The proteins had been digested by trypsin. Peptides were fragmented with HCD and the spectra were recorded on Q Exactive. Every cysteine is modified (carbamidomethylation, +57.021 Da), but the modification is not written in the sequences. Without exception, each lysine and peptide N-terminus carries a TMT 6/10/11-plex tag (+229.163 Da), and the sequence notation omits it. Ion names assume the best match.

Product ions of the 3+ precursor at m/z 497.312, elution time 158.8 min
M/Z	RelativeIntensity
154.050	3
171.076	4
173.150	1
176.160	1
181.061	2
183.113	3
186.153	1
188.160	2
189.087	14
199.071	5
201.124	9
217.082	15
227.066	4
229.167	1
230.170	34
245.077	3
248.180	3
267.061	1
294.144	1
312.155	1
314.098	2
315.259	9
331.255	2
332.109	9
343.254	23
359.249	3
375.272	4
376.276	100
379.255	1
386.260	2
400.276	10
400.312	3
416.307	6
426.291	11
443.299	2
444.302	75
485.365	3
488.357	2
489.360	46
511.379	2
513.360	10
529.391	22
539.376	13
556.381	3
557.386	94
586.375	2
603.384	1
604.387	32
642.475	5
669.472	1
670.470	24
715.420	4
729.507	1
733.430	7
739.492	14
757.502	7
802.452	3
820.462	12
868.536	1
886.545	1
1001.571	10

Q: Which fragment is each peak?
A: 376.276 is y1 | 489.360 is y2 | 604.387 is y3 | 733.430 is y4 | 820.462 is y5 | 343.254 is b1 | 444.302 is b2 | 557.386 is b3 | 670.470 is b4 | 757.502 is b5 | 886.545 is b6 | 1001.571 is b7 | 359.249 is y1-NH3 | 586.375 is y3-H2O | 715.420 is y4-H2O | 802.452 is y5-H2O | 426.291 is b2-H2O | 539.376 is b3-H2O | 739.492 is b5-H2O | 868.536 is b6-H2O | 315.259 is a1 | 416.307 is a2 | 529.391 is a3 | 642.475 is a4 | 729.507 is a5 | 183.113 is int. IS-H2O | 189.087 is int. SE-CO | 199.071 is int. SE-H2O | 201.124 is int. IS | 217.082 is int. SE | 227.066 is int. ED-H2O | 245.077 is int. ED | 314.098 is int. SED-H2O | 332.109 is int. SED | 230.170 is cleaved tag

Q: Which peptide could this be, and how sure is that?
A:
#1 LTLISEDIK, 99%

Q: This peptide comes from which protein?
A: Tyrosine-protein phosphatase non-receptor type 1 (PTPN1, P18031), residues 142 to 150.